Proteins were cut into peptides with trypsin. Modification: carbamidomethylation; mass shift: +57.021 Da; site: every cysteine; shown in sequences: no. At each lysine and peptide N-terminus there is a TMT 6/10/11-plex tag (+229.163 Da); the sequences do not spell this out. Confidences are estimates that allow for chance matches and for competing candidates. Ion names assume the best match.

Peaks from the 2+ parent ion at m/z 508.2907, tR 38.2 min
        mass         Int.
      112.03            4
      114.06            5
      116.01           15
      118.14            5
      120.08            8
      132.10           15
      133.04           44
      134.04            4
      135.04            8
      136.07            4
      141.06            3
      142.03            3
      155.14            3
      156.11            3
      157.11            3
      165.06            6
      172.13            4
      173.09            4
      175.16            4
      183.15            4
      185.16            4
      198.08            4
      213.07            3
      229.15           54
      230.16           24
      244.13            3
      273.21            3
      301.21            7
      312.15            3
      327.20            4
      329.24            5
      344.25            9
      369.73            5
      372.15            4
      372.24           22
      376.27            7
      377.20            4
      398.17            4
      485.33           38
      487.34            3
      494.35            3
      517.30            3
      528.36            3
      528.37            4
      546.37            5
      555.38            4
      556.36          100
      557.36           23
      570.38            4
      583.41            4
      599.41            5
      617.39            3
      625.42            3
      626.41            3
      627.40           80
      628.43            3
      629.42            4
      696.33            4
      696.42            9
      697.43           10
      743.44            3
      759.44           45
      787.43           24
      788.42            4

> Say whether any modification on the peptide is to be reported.
No, there is none to report.

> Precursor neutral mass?
Evaluating 2 × (m/z − 1.00728) gives 1014.567 Da.

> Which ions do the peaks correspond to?
132.10 (y1), 229.15 (y2), 301.21 (b1), 372.24 (b2), 485.33 (b3), 556.36 (b4), 627.40 (b5), 787.43 (b6), 273.21 (a1), 344.25 (a2), 528.37 (a4), 599.41 (a5), 759.44 (a6), 327.20 (int ALAA), 133.04 (Imm-C(cam))

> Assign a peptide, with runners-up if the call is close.
AALAACPL - firm

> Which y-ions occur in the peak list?
y1 and y2.

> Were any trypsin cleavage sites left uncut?
It has none.

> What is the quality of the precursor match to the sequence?
The calculated m/z comes out at 508.2940, for an error of -6.5 ppm.